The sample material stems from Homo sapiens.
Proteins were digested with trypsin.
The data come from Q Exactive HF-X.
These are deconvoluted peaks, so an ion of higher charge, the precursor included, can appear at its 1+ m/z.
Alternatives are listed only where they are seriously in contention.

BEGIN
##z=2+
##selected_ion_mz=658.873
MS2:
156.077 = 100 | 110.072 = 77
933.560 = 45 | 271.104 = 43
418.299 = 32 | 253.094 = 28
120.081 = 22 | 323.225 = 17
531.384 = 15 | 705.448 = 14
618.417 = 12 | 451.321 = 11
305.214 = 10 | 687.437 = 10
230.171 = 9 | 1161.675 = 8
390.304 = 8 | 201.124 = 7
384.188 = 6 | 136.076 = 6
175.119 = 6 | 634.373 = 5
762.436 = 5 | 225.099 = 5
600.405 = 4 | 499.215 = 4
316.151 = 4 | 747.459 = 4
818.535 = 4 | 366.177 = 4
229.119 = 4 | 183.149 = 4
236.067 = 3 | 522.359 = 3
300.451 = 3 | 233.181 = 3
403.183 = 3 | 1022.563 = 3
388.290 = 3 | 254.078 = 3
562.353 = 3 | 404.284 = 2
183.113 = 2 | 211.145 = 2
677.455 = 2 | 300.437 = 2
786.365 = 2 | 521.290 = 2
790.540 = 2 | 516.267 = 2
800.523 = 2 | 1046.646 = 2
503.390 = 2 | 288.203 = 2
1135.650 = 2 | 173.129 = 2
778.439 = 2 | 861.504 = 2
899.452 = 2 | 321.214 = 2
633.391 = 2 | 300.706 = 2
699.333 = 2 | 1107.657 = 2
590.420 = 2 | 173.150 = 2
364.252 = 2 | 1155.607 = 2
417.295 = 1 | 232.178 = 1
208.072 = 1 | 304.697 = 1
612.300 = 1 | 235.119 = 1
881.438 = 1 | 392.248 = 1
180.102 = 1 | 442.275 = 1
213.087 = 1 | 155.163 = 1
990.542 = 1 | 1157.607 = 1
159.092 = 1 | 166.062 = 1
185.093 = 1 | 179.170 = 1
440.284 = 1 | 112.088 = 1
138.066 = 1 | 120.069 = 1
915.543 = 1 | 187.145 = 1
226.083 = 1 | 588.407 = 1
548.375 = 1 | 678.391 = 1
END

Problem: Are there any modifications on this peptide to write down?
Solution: Yes, this peptide carries a TMTpro tag on the N-terminus.

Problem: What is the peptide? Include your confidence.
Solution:
1. (+304.21)-LLSSLDIDH 0.99

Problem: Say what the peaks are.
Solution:
156.077	y1
110.072	imm H
933.560	b6
271.104	y2
418.299	b1
253.094	y2-H2O
531.384	b2
705.448	b4
618.417	b3
305.214	tag ion
687.437	b4-H2O
1161.675	b8
390.304	a1
201.124	internal LS
384.188	y3
600.405	b3-H2O
499.215	y4
316.151	internal SLD
818.535	b5
366.177	y3-H2O
229.119	internal LD
403.183	internal SSLD
183.113	internal LS-H2O
677.455	a4
786.365	y7
790.540	a5
800.523	b5-H2O
1046.646	b7
503.390	a2
173.129	internal LS-CO
899.452	y8
699.333	y6
590.420	a3
612.300	y5
881.438	y8-H2O
138.066	y1-H2O
915.543	b6-H2O

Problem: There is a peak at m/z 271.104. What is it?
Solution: m/z 271.104 corresponds to y2, i.e. the last 2 residues (DH), charge 1+.

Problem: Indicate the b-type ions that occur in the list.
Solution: b1, b2, b3, b4, b5, b6, b7 and b8.

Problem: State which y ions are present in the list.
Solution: y1, y2, y3, y4, y5, y6, y7 and y8.

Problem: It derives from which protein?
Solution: Myosin-6 (MYH6, P13533), residues 747 to 755 (shared; other genes: 1).